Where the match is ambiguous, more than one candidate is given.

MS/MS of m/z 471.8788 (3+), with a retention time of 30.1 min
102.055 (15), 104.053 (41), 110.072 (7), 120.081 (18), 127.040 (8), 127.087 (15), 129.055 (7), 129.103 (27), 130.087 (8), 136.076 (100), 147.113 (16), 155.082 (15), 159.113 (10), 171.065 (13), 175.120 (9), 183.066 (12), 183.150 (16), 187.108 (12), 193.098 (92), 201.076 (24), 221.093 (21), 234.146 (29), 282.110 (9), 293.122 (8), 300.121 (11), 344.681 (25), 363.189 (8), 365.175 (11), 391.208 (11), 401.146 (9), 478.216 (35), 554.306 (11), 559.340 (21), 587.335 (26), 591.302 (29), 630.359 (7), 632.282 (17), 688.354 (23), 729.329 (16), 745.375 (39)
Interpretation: GYESTMGPIDESK (0.99)
Modifications: none | Molecular formula: C59H92N14O24S | Share of listed intensity explained: 65% | Cleavages seen: 8 of 12 | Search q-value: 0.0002 | Residues the ladder does not order: G1-Y2, E3-M6
Peaks accounted for:
102.055 15 immonium E
104.053 41 immonium M
110.072 7 ?
120.081 18 ?
127.040 8 ?
127.087 15 internal GP-CO
129.055 7 ?
129.103 27 y1-H2O
130.087 8 y1-NH3
136.076 100 immonium Y
147.113 16 y1
155.082 15 internal GP
159.113 10 ?
171.065 13 ?
175.120 9 ?
183.066 12 ?
183.150 16 ?
187.108 12 ?
193.098 92 a2
201.076 24 ?
221.093 21 b2
234.146 29 y2
282.110 9 ?
293.122 8 ?
300.121 11 ?
344.681 25 y6++
363.189 8 y3
365.175 11 ?
391.208 11 ?
401.146 9 ?
478.216 35 y4
554.306 11 ?
559.340 21 ?
587.335 26 ?
591.302 29 y5
630.359 7 ?
632.282 17 ?
688.354 23 y6
729.329 16 ?
745.375 39 y7

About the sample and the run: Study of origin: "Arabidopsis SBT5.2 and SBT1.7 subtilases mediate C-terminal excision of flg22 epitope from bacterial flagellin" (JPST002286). Sample conditions: organism: Arabidopsis thaliana; strain: Columbia; material: submerged culture medium; genotype: wild type; medium: B5 liquid medium with 1% sucrose; extract: Lys-C/trypsin digest. The peptides result from digestion with trypsin. Spectra were recorded on Q Exactive using HCD fragmentation.